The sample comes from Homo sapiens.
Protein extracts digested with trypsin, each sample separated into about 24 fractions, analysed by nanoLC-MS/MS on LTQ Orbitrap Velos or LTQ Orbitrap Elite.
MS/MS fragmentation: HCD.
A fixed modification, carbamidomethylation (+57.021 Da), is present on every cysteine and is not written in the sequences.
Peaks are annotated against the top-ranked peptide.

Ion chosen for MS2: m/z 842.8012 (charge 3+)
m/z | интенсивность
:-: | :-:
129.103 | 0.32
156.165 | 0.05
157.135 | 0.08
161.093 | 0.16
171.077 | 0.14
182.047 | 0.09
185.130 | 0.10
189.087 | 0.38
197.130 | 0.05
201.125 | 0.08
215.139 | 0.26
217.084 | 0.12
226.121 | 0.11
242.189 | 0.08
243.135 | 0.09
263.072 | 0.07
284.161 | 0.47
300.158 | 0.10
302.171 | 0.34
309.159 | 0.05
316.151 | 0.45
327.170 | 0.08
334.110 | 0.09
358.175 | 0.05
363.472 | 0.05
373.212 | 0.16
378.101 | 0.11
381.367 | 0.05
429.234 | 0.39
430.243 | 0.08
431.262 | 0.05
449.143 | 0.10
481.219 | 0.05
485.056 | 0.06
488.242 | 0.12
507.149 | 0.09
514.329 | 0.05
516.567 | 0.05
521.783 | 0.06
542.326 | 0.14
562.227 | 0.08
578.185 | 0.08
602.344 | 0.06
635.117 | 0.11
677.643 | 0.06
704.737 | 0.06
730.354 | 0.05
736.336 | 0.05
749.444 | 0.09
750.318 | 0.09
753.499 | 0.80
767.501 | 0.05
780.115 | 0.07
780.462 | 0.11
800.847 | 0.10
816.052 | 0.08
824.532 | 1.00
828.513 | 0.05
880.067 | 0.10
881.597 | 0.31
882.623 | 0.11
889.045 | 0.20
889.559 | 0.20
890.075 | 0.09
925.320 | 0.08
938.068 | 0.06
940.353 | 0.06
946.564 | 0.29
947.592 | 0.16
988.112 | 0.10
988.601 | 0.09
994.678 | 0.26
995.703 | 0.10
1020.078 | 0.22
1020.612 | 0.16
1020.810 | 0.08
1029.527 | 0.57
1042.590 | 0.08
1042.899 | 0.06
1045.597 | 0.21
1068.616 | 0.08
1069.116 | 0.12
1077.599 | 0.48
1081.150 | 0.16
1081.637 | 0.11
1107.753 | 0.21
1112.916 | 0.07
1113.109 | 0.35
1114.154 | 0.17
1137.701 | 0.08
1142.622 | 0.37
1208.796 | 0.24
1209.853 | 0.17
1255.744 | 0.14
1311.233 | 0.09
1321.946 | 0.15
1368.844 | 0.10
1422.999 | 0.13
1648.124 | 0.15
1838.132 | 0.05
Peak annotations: y15^2+ 824.532; y7 753.499; y19^2+ 1077.599; b3-18 284.161; b2 189.087; y20^2+ 1113.109; b3 302.171; y8 881.597; y17^2+ 946.564; TL internal 215.139; y9 994.678; y11 1208.796; y18^2+ 1020.078; y19-64^2+ 1045.597; y10 1107.753; y16^2+ 889.045; b4 373.212; a2 161.093; b2-18 171.077; b5 488.242; PQ internal 226.121; LAD internal 300.158; LA internal 185.130; ADM[+15.9949] internal 334.110; SL internal 201.125; LA-28 internal 157.135; DM[+15.9949] internal 263.072; y17-17^2+ 938.068; PV internal 197.130; y14-17^2+ 767.501
First choice: TSLADM[+15.9949]DEPQTLTLLKPVLGVLR (99%)
Chemical formula: C111H192N28O36S; Explained intensity: 48%; Protein match: Ubiquitin-like modifier-activating enzyme 7 (UBA7, P41226); Organism: Homo sapiens; Order taken from the database: T1-S2, P9-L12, P17-R23